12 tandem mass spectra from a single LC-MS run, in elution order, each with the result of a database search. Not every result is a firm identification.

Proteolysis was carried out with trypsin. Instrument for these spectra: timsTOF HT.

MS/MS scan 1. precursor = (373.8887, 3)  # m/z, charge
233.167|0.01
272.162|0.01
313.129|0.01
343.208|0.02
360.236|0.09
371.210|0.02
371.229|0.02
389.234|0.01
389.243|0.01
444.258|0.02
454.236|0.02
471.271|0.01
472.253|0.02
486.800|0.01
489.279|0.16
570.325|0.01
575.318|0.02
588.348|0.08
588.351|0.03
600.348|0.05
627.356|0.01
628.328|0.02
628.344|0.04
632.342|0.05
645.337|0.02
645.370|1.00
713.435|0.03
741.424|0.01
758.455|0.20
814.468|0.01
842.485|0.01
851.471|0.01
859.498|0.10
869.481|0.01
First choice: FITLGVEK(cam)R - 75%
Peak assignments:
233.167|0.01 "a2"
272.162|0.01 "internal TLG"
313.129|0.01 "?"
343.208|0.02 "y2-17"
360.236|0.09 "y2"
371.210|0.02 "?"
371.229|0.02 "internal TLGV"
389.234|0.01 "?"
389.243|0.01 "?"
444.258|0.02 "?"
454.236|0.02 "?"
471.271|0.01 "y3-18"
472.253|0.02 "y3-17"
486.800|0.01 "y8^2+"
489.279|0.16 "y3"
570.325|0.01 "?"
575.318|0.02 "?"
588.348|0.08 "y4"
588.351|0.03 "?"
600.348|0.05 "?"
627.356|0.01 "y5-18"
628.328|0.02 "?"
628.344|0.04 "y5-17"
632.342|0.05 "?"
645.337|0.02 "?"
645.370|1.00 "y5"
713.435|0.03 "?"
741.424|0.01 "y6-17"
758.455|0.20 "y6"
814.468|0.01 "?"
842.485|0.01 "?"
851.471|0.01 "?"
859.498|0.10 "y7"
869.481|0.01 "?"

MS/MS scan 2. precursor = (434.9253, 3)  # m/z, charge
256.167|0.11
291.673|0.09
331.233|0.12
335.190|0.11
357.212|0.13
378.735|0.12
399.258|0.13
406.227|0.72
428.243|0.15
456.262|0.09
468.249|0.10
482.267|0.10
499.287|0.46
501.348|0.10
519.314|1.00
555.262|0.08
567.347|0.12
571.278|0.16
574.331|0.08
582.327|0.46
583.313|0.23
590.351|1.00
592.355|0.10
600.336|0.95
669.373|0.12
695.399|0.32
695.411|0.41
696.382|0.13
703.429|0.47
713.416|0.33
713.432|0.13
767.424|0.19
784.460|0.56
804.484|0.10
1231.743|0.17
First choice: (cam)-AEKITLALATSK - 45%; or AEK(cam)ITLALATSK - 25%
Positional isomers that this scan does not fully resolve.
Peak assignments (best match):
256.167|0.11 "internal ALA"
291.673|0.09 "?"
331.233|0.12 "?"
335.190|0.11 "y3"
357.212|0.13 "b6^2+"
378.735|0.12 "?"
399.258|0.13 "internal ITLA"
406.227|0.72 "y4"
428.243|0.15 "?"
456.262|0.09 "?"
468.249|0.10 "?"
482.267|0.10 "b4-17"
499.287|0.46 "b4"
501.348|0.10 "?"
519.314|1.00 "y5"
555.262|0.08 "?"
567.347|0.12 "?"
571.278|0.16 "?"
574.331|0.08 "?"
582.327|0.46 "b5-18"
583.313|0.23 "b5-17"
590.351|1.00 "y6"
592.355|0.10 "?"
600.336|0.95 "b5"
669.373|0.12 "?"
695.399|0.32 "?"
695.411|0.41 "b6-18"
696.382|0.13 "b6-17"
703.429|0.47 "y7"
713.416|0.33 "b6"
713.432|0.13 "?"
767.424|0.19 "b7-17"
784.460|0.56 "b7"
804.484|0.10 "y8"
1231.743|0.17 "?"

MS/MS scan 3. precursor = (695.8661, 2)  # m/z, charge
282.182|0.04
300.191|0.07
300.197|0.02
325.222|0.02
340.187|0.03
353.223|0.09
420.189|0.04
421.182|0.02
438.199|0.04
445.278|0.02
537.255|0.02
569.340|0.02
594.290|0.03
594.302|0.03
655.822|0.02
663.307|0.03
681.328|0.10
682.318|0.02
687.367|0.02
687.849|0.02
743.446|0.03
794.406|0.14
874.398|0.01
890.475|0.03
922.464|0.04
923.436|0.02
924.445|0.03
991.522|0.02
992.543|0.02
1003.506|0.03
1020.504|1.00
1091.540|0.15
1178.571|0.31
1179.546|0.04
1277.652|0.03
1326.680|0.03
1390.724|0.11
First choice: IVSAPELSGVQM(diox)K - 85%
Peak assignments:
282.182|0.04 "b3-18"
300.191|0.07 "b3"
300.197|0.02 "?"
325.222|0.02 "?"
340.187|0.03 "internal PEL"
353.223|0.09 "b4-18"
420.189|0.04 "y3-18"
421.182|0.02 "?"
438.199|0.04 "y3"
445.278|0.02 "?"
537.255|0.02 "?"
569.340|0.02 "?"
594.290|0.03 "y5"
594.302|0.03 "?"
655.822|0.02 "?"
663.307|0.03 "y6-18"
681.328|0.10 "y6"
682.318|0.02 "?"
687.367|0.02 "?"
687.849|0.02 "?"
743.446|0.03 "?"
794.406|0.14 "y7"
874.398|0.01 "?"
890.475|0.03 "?"
922.464|0.04 "?"
923.436|0.02 "y8"
924.445|0.03 "?"
991.522|0.02 "?"
992.543|0.02 "?"
1003.506|0.03 "?"
1020.504|1.00 "y9"
1091.540|0.15 "y10"
1178.571|0.31 "y11"
1179.546|0.04 "?"
1277.652|0.03 "y12"
1326.680|0.03 "?"
1390.724|0.11 "prec"

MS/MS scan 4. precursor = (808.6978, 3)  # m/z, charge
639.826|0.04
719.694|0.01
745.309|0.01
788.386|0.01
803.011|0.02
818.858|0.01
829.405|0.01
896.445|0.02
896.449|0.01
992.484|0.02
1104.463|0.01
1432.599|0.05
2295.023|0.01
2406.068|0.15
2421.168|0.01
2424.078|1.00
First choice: EGQFDEHK(cam)C(cam)MLGFNNINDAK - 15%; or EGQFDEH(cam)KC(cam)MLGFNNINDAK - 10%; or (cam)-EGQFDEHKC(cam)MLGFNNINDAK - 5%
Positional isomers that this scan does not fully resolve.
Peak assignments (best match):
639.826|0.04 "?"
719.694|0.01 "?"
745.309|0.01 "b12^2+"
788.386|0.01 "y7"
803.011|0.02 "prec-17^3+"
818.858|0.01 "b13^2+"
829.405|0.01 "?"
896.445|0.02 "?"
896.449|0.01 "?"
992.484|0.02 "y9"
1104.463|0.01 "?"
1432.599|0.05 "b11"
2295.023|0.01 "y19"
2406.068|0.15 "?"
2421.168|0.01 "?"
2424.078|1.00 "prec"

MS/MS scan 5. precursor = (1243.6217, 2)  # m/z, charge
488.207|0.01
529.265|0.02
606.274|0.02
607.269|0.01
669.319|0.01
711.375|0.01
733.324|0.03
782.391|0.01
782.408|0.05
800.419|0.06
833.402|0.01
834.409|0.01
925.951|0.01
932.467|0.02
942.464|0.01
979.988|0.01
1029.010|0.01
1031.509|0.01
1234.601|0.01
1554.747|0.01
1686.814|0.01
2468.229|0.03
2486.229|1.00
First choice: VNSEVLSAPATN(deam)GDVVVVQTQDDK - 75%
Peak assignments:
488.207|0.01 "y4-17"
529.265|0.02 "b5"
606.274|0.02 "y5"
607.269|0.01 "?"
669.319|0.01 "?"
711.375|0.01 "b7-18"
733.324|0.03 "?"
782.391|0.01 "?"
782.408|0.05 "b8-18"
800.419|0.06 "b8"
833.402|0.01 "y7"
834.409|0.01 "?"
925.951|0.01 "?"
932.467|0.02 "y8"
942.464|0.01 "?"
979.988|0.01 "?"
1029.010|0.01 "y20^2+"
1031.509|0.01 "?"
1234.601|0.01 "prec-18^2+"
1554.747|0.01 "b16"
1686.814|0.01 "y16"
2468.229|0.03 "?"
2486.229|1.00 "prec"

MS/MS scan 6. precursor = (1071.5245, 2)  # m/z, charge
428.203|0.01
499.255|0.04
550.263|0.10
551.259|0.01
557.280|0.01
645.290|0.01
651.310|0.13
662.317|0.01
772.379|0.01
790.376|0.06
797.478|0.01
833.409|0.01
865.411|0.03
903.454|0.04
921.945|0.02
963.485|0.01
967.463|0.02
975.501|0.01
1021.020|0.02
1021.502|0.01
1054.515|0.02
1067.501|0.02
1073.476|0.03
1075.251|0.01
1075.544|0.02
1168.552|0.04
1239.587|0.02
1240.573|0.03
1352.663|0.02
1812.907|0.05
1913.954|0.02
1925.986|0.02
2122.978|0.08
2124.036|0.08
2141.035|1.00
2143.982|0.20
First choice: LN(deam)AQAYQLATTTDVTPYDR - 95%
Peak assignments:
428.203|0.01 "?"
499.255|0.04 "b5"
550.263|0.10 "y4"
551.259|0.01 "?"
557.280|0.01 "?"
645.290|0.01 "b6-17"
651.310|0.13 "y5"
662.317|0.01 "b6"
772.379|0.01 "?"
790.376|0.06 "b7"
797.478|0.01 "?"
833.409|0.01 "?"
865.411|0.03 "y7"
903.454|0.04 "b8"
921.945|0.02 "y16^2+"
963.485|0.01 "?"
967.463|0.02 "?"
975.501|0.01 "?"
1021.020|0.02 "?"
1021.502|0.01 "?"
1054.515|0.02 "?"
1067.501|0.02 "y9"
1073.476|0.03 "?"
1075.251|0.01 "?"
1075.544|0.02 "b10"
1168.552|0.04 "y10"
1239.587|0.02 "y11"
1240.573|0.03 "?"
1352.663|0.02 "y12"
1812.907|0.05 "?"
1913.954|0.02 "?"
1925.986|0.02 "?"
2122.978|0.08 "?"
2124.036|0.08 "?"
2141.035|1.00 "?"
2143.982|0.20 "?"

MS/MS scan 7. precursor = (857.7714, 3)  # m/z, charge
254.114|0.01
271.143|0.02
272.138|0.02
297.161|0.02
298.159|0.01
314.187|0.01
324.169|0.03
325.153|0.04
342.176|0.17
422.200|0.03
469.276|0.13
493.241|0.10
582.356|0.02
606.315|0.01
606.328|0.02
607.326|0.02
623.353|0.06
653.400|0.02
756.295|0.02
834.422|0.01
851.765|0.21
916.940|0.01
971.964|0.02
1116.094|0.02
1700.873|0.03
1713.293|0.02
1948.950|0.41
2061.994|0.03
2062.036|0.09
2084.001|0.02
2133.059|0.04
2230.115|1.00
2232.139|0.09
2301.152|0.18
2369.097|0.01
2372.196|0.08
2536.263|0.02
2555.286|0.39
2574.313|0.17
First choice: QAAAPALPADSC(cam)TGHELEVALPPAGK - 90%
Peak assignments:
254.114|0.01 "b3-17"
271.143|0.02 "b3"
272.138|0.02 "?"
297.161|0.02 "?"
298.159|0.01 "?"
314.187|0.01 "?"
324.169|0.03 "b4-18"
325.153|0.04 "b4-17"
342.176|0.17 "b4"
422.200|0.03 "b5-17"
469.276|0.13 "y5"
493.241|0.10 "b6-17"
582.356|0.02 "y6"
606.315|0.01 "?"
606.328|0.02 "b7-17"
607.326|0.02 "?"
623.353|0.06 "b7"
653.400|0.02 "y7"
756.295|0.02 "?"
834.422|0.01 "?"
851.765|0.21 "prec-18^3+"
916.940|0.01 "?"
971.964|0.02 "?"
1116.094|0.02 "?"
1700.873|0.03 "?"
1713.293|0.02 "?"
1948.950|0.41 "y19"
2061.994|0.03 "?"
2062.036|0.09 "y20"
2084.001|0.02 "?"
2133.059|0.04 "y21"
2230.115|1.00 "y22"
2232.139|0.09 "?"
2301.152|0.18 "y23"
2369.097|0.01 "?"
2372.196|0.08 "y24"
2536.263|0.02 "?"
2555.286|0.39 "?"
2574.313|0.17 "?"

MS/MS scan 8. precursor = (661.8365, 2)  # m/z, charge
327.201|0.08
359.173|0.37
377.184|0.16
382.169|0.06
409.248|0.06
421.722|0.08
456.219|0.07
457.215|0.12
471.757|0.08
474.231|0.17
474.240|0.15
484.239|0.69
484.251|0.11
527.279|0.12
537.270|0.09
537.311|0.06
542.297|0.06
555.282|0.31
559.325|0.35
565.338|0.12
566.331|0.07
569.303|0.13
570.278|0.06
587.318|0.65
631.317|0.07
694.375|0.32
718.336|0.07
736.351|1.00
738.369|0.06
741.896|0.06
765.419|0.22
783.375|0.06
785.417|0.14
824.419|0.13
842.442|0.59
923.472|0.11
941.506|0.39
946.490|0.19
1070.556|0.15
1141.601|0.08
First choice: FTQPLPTGVEAY - 99%
Peak assignments:
327.201|0.08 "?"
359.173|0.37 "b3-18"
377.184|0.16 "b3"
382.169|0.06 "?"
409.248|0.06 "internal PLPT"
421.722|0.08 "?"
456.219|0.07 "b4-18"
457.215|0.12 "b4-17"
471.757|0.08 "?"
474.231|0.17 "b4"
474.240|0.15 "?"
484.239|0.69 "internal PTGVE"
484.251|0.11 "?"
527.279|0.12 "?"
537.270|0.09 "?"
537.311|0.06 "?"
542.297|0.06 "?"
555.282|0.31 "internal PTGVEA"
559.325|0.35 "a5"
565.338|0.12 "internal PLPTGV"
566.331|0.07 "?"
569.303|0.13 "b5-18"
570.278|0.06 "?"
587.318|0.65 "b5"
631.317|0.07 "?"
694.375|0.32 "?"
718.336|0.07 "y7-18"
736.351|1.00 "y7"
738.369|0.06 "?"
741.896|0.06 "?"
765.419|0.22 "?"
783.375|0.06 "?"
785.417|0.14 "b7"
824.419|0.13 "b8-18"
842.442|0.59 "b8"
923.472|0.11 "?"
941.506|0.39 "b9"
946.490|0.19 "y9"
1070.556|0.15 "b10"
1141.601|0.08 "b11"

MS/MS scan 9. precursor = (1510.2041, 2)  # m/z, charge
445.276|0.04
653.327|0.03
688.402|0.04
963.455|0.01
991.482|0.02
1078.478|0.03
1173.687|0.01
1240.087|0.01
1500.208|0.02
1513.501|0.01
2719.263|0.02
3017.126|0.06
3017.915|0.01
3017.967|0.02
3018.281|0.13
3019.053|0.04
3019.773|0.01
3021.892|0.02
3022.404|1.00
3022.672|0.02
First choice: GGGEPAAIYFDNSQTGWYLGMDKDGQLK with an M+1 precursor - 70%; or GGGEPAAIYFDN(deam)SQTGWYLGMDKDGQLK - 15%; or GGGEPAAIYFDNSQ(deam)TGWYLGMDKDGQLK - 5%
The 1 Da shift has two readings: isotope or deamidation.
Peak assignments (best match):
445.276|0.04 "y4"
653.327|0.03 "b8"
688.402|0.04 "y6"
963.455|0.01 "b10"
991.482|0.02 "y9"
1078.478|0.03 "b11"
1173.687|0.01 "?"
1240.087|0.01 "y21^2+"
1500.208|0.02 "?"
1513.501|0.01 "?"
2719.263|0.02 "?"
3017.126|0.06 "?"
3017.915|0.01 "?"
3017.967|0.02 "?"
3018.281|0.13 "?"
3019.053|0.04 "?"
3019.773|0.01 "?"
3021.892|0.02 "?"
3022.404|1.00 "?"
3022.672|0.02 "?"

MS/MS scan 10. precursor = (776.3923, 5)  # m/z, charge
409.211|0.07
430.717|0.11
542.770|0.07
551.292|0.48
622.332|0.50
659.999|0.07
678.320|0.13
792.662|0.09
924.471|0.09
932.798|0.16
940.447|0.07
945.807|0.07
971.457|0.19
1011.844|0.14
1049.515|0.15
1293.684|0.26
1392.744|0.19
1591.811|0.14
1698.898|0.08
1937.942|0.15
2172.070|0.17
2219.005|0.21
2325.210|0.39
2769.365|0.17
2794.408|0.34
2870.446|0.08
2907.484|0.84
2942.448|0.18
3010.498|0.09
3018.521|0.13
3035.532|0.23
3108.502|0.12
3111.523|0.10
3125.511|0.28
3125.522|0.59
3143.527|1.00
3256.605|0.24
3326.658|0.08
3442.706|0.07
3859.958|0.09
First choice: QHVETTFQISSLH(cam)WQNPEITHVVTASDIANYVR - 25%; or QHVETTFQISSLHWQNPEITH(cam)VVTASDIANYVR - 10%
Positional isomers that this scan does not fully resolve.
Peak assignments (best match):
409.211|0.07 "?"
430.717|0.11 "?"
542.770|0.07 "b9^2+"
551.292|0.48 "y4"
622.332|0.50 "y5"
659.999|0.07 "?"
678.320|0.13 "b6-18"
792.662|0.09 "?"
924.471|0.09 "?"
932.798|0.16 "?"
940.447|0.07 "b15^2+"
945.807|0.07 "?"
971.457|0.19 "b8"
1011.844|0.14 "?"
1049.515|0.15 "?"
1293.684|0.26 "?"
1392.744|0.19 "?"
1591.811|0.14 "y27^2+"
1698.898|0.08 "?"
1937.942|0.15 "?"
2172.070|0.17 "?"
2219.005|0.21 "?"
2325.210|0.39 "?"
2769.365|0.17 "b23"
2794.408|0.34 "y24"
2870.446|0.08 "b24"
2907.484|0.84 "y25"
2942.448|0.18 "?"
3010.498|0.09 "b26-18"
3018.521|0.13 "y26-17"
3035.532|0.23 "y26"
3108.502|0.12 "?"
3111.523|0.10 "?"
3125.511|0.28 "b27-18"
3125.522|0.59 "?"
3143.527|1.00 "b27"
3256.605|0.24 "b28"
3326.658|0.08 "?"
3442.706|0.07 "?"
3859.958|0.09 "?"

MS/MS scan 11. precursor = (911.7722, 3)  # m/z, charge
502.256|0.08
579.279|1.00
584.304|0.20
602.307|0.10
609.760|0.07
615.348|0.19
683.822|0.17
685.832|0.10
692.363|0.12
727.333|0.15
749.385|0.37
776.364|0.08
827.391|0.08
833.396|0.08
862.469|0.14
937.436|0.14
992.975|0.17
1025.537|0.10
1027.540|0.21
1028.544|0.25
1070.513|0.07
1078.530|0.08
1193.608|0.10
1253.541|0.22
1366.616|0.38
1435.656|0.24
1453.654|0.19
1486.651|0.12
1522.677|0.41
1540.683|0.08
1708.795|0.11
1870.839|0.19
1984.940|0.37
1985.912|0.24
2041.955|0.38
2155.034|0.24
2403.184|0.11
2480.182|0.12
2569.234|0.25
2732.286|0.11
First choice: FAVGDGTQDTFNLSSPAYIGLPTSGAF - 90%
Peak assignments:
502.256|0.08 "?"
579.279|1.00 "y6"
584.304|0.20 "?"
602.307|0.10 "?"
609.760|0.07 "?"
615.348|0.19 "internal PAYIGL"
683.822|0.17 "?"
685.832|0.10 "?"
692.363|0.12 "y7"
727.333|0.15 "?"
749.385|0.37 "y8"
776.364|0.08 "b8"
827.391|0.08 "?"
833.396|0.08 "?"
862.469|0.14 "y9"
937.436|0.14 "?"
992.975|0.17 "?"
1025.537|0.10 "y10"
1027.540|0.21 "?"
1028.544|0.25 "?"
1070.513|0.07 "?"
1078.530|0.08 "?"
1193.608|0.10 "y12"
1253.541|0.22 "b12"
1366.616|0.38 "b13"
1435.656|0.24 "b14-18"
1453.654|0.19 "b14"
1486.651|0.12 "?"
1522.677|0.41 "b15-18"
1540.683|0.08 "b15"
1708.795|0.11 "b17"
1870.839|0.19 "?"
1984.940|0.37 "b19"
1985.912|0.24 "?"
2041.955|0.38 "b20"
2155.034|0.24 "b21"
2403.184|0.11 "?"
2480.182|0.12 "b25-17"
2569.234|0.25 "y26-17"
2732.286|0.11 "?"

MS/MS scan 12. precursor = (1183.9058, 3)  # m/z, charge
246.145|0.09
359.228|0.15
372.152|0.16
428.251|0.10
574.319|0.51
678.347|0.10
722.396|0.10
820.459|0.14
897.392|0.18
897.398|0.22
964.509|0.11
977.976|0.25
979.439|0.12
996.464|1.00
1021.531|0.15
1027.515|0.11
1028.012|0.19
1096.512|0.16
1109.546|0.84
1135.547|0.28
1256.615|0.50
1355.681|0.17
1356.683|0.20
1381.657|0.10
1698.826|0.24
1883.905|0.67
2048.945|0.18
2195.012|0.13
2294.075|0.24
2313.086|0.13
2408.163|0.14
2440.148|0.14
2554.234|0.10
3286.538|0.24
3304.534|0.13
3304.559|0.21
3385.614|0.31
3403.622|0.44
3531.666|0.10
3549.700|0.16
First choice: NQEPEDALVLFVEDVNAAVDGSTDGGSVFSQLVQ - 99%
Peak assignments:
246.145|0.09 "y2"
359.228|0.15 "y3"
372.152|0.16 "b3"
428.251|0.10 "internal SQLV"
574.319|0.51 "y5"
678.347|0.10 "?"
722.396|0.10 "?"
820.459|0.14 "y7"
897.392|0.18 "b8"
897.398|0.22 "?"
964.509|0.11 "y9"
977.976|0.25 "?"
979.439|0.12 "b9-17"
996.464|1.00 "b9"
1021.531|0.15 "y10"
1027.515|0.11 "?"
1028.012|0.19 "?"
1096.512|0.16 "?"
1109.546|0.84 "b10"
1135.547|0.28 "?"
1256.615|0.50 "b11"
1355.681|0.17 "b12"
1356.683|0.20 "b12 isotope"
1381.657|0.10 "y14"
1698.826|0.24 "b15"
1883.905|0.67 "b17"
2048.945|0.18 "y21-17"
2195.012|0.13 "y22"
2294.075|0.24 "y23"
2313.086|0.13 "b22"
2408.163|0.14 "?"
2440.148|0.14 "?"
2554.234|0.10 "y25"
3286.538|0.24 "b32-18"
3304.534|0.13 "?"
3304.559|0.21 "b32"
3385.614|0.31 "b33-18"
3403.622|0.44 "b33"
3531.666|0.10 "?"
3549.700|0.16 "prec"